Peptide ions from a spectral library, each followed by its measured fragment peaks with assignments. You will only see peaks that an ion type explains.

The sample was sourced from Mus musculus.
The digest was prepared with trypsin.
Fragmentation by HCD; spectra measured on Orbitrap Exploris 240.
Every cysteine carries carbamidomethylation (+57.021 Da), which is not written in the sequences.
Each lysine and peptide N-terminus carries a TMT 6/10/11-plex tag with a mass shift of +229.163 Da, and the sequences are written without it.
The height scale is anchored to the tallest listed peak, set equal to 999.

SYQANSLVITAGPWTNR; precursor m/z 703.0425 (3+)
136.075 208 Imm-Y
155.081 89 GP internal
159.091 90 Imm-W
175.119 251 y1
184.071 110 NS-H2O internal
197.128 96 IT-H2O internal
202.082 75 NS internal
215.139 84 IT internal
230.170 261 intact tag
317.202 75 b1
337.174 120 y5++
390.209 89 y3
480.265 209 b2
576.288 90 y4
608.324 619 b3
656.314 86 y5-NH3
673.341 406 y5
679.360 534 b4
713.335 117 y6-NH3
730.362 953 y6
793.403 366 b5
801.399 596 y7
852.441 131 a6
862.423 601 b6-H2O
880.435 999 b6
902.447 791 y8
965.525 112 a7
975.507 140 b7-H2O
976.499 103 b7-NH3
993.519 598 b7
1015.530 670 y9
1092.587 290 b8
1114.599 281 y10
Est. probability: 0.99

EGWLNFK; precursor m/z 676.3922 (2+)
120.081 33 Imm-F
159.091 33 Imm-W
228.134 21 LN internal
230.170 999 intact tag
244.108 66 GW internal
331.217 242 a1
359.213 363 b1
376.275 352 y1
388.239 24 a2
416.234 339 b2
523.343 296 y2
574.318 485 a3
602.313 596 b3
620.358 67 y3-NH3
637.386 550 y3
667.383 78 parent-H2O++
667.878 159 parent-NH3++
687.403 99 a4
715.396 383 b4
750.470 353 y4
801.444 47 a5
829.439 427 b5
936.550 108 y5
948.512 135 a6
976.504 131 b6
993.571 372 y6
Est. probability: 0.99

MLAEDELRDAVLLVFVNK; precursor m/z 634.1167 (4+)
120.081 999 Imm-F
230.170 685 intact tag
376.275 456 y1
473.291 155 y2-NH3
490.318 929 y2
589.386 411 y3
651.832 95 b9++
687.348 158 b10++
687.850 158 b10++ M+1
736.455 280 y4
736.883 554 b11++
789.400 72 b5
793.425 889 b12++
849.967 709 b13++
899.502 240 b14++
918.447 74 b6
Est. probability: 0.99

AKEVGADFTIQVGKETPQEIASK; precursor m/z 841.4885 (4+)
226.118 81 PQ internal
230.169 420 intact tag
355.160 92 PQE internal
376.275 191 y1
394.256 214 b3++
443.790 145 b4++
463.307 319 y2
472.301 101 b5++
501.294 84 y7++
507.820 107 b6++
534.344 537 y3
565.333 999 b7++
638.867 345 b8++
645.376 69 GKET internal
647.427 275 y4
680.386 299 b9-H2O++
689.391 691 b9++
711.426 95 b14+++
736.927 138 b10-H2O++
745.933 268 b10++
754.442 268 b15+++
776.470 192 y5
787.508 56 b3
788.122 230 b16+++
794.967 55 y10++
809.962 419 b11++
823.478 388 y11++
836.984 118 parent-H2O++++
837.234 260 parent-NH3++++
837.484 302 parent-NH3++++ M+1
859.496 132 b12++
873.012 300 y12++
904.528 73 y6
906.173 80 b19+++
928.530 125 y13-NH3++
937.041 316 y13++
993.583 164 y14++
1001.581 547 y7
1044.107 118 y15++
1102.626 155 y8
1117.642 155 y16++
1129.660 136 b7
1181.681 133 b16++
1231.670 81 y9
1239.184 57 y19++
1377.776 78 b9
1490.858 57 b10
Est. probability: 0.99

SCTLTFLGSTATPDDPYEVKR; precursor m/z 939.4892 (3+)
120.081 241 Imm-F
173.092 26 TA internal
175.119 100 y1
230.170 134 intact tag
316.226 39 y3++
317.202 42 b1
328.113 35 PDD internal
449.237 20 a2
477.232 47 b2
502.292 28 y6-NH3++
510.805 999 y6++
515.349 24 y2-NH3
550.285 37 a3
568.318 118 y7++
578.280 123 b3
631.444 39 y3
663.369 41 a4
674.358 103 y9++
691.364 178 b4
724.881 28 y10++
743.460 23 y4-NH3
760.487 21 y4
764.416 23 a5
774.400 129 b5-H2O
792.411 312 b5
846.496 27 PYEVK internal
882.950 21 y14++
921.469 82 b6-H2O
933.819 33 parent-NH3+++
1003.576 61 y6-NH3
1020.602 426 y6
1052.563 124 b7
1109.585 76 b8
1135.630 63 y7
1178.608 21 b9-H2O
1196.618 45 b9
1279.654 25 b10-H2O
1297.666 23 b10
1330.677 51 y9-NH3
1331.677 68 y9-NH3 M+1
1347.709 181 y9
1368.702 25 b11
1448.757 33 y10
1469.749 30 b12
1764.893 20 y14
1796.856 22 b15
1797.859 29 b15 M+1
Est. probability: 0.99

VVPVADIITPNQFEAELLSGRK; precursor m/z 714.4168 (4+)
120.081 120 Imm-F
171.113 31 VA internal
187.071 32 AD internal
201.123 39 LS internal
212.103 104 PN internal
215.139 63 IT internal
230.170 157 intact tag
301.243 26 a1
329.238 125 b1
340.161 95 PNQ internal
376.275 97 y1
383.193 71 PVAD internal
428.307 443 b2
451.803 48 y6++
551.842 103 y8++
573.319 69 y13+++
616.363 138 y9++
624.428 196 b4
659.403 51 y4-NH3
676.428 55 y4
689.897 145 y10++
695.466 63 b5
745.414 50 y11-NH3++
753.926 136 y11++
772.488 26 y5-NH3
789.515 54 y5
802.434 62 y12-NH3++
810.492 999 b6
810.948 184 y12++
850.964 55 y13-NH3++
859.475 617 y13++
901.490 32 y14-NH3++
902.595 54 y6
909.998 185 y14++
923.576 258 b7
966.540 46 y15++
967.041 64 y15++ M+1
1031.639 49 y7
1036.658 47 b8
1102.677 62 y8
1231.720 80 y9
1378.788 61 y10
Est. probability: 0.99